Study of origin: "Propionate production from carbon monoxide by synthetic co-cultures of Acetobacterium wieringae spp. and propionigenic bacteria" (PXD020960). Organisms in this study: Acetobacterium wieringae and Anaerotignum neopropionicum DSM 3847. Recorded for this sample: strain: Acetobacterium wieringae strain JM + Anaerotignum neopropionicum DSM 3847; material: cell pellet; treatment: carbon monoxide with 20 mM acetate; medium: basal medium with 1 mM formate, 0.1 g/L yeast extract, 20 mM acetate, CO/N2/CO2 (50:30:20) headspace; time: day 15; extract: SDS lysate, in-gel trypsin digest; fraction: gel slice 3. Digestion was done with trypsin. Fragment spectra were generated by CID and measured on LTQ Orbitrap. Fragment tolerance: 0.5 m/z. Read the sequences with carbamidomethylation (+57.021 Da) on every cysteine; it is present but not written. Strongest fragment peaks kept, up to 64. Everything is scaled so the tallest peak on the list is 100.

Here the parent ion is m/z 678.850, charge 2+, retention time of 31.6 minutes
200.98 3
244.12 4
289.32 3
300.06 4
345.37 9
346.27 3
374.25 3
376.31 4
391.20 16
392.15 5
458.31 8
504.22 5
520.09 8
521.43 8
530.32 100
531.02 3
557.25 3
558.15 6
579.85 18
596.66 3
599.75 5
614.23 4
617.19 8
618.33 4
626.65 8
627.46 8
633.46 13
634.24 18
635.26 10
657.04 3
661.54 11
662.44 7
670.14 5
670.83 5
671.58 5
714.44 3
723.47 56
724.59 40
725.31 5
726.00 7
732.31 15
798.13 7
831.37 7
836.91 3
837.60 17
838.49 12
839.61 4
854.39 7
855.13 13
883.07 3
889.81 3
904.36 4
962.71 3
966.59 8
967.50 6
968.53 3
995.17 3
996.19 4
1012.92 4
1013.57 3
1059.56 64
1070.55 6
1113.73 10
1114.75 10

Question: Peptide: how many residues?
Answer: 12 residues.

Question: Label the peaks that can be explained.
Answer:
- y3 +GIR, 345.37
- y4 +L, 458.31
- y7 +PPA, 723.47
- y8 +N, 837.60
- y9 +E, 966.59
- y10 +F, 1113.73
- b2 +NE, 244.12
- b3 +F, 391.20
- b5 +EN, 634.24
- b3-NH3, 374.25
- b5-NH3, 617.19
- b6-NH3, 714.44
- b3 isotope, 392.15
- b5-NH3 isotope, 618.33
- b5 isotope, 635.26
- y9 isotope, 967.50

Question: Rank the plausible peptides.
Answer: NEFENPPALGIR 0.99